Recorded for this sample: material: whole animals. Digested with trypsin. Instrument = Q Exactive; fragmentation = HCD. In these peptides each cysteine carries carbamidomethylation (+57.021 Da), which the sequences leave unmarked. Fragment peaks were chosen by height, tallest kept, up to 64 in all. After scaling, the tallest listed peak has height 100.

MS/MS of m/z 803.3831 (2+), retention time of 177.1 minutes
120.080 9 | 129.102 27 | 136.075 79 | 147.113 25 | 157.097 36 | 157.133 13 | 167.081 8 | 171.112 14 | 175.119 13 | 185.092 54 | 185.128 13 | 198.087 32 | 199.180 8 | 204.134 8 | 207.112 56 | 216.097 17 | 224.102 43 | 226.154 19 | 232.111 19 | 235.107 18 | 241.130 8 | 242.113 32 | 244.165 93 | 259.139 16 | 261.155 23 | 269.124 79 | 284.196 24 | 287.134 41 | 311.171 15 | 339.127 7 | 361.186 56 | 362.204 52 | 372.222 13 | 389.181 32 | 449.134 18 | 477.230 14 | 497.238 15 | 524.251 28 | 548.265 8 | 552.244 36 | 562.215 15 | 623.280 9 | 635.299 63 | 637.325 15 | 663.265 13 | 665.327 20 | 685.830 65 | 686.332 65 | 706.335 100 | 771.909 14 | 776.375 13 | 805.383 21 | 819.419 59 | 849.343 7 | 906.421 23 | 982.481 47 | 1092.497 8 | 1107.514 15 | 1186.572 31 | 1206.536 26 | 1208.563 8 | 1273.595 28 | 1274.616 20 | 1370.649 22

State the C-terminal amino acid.
K (lysine).

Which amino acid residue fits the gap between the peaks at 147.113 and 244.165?
Gap 97.052: proline (P), residue mass 97.053.

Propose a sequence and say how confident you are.
GASAINWTIM(+15.99)EGDPK
Reliability: 99%

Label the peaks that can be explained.
129.102 y1-H2O, 147.113 y1, 198.087 b3-H2O, 216.097 b3, 226.154 y2-H2O, 244.165 y2, 259.139 a4, 269.124 b4-H2O, 287.134 b4, 449.134 internal M(+15.99)EGD, 497.238 b6-NH3, 906.421 y8, 1092.497 y9, 1206.536 y10
Further peaks fit a co-eluting peptide: YAPSGFYIASADTGGK (2+), giving 204.134 y2, 235.107 b2, 261.155 y3, 362.204 y4, 477.230 y5, 548.265 y6, 623.280 b6, 635.299 y7, 706.335 y8, 819.419 y9, 982.481 y10, 1186.572 y12, 1273.595 y13, 1370.649 y14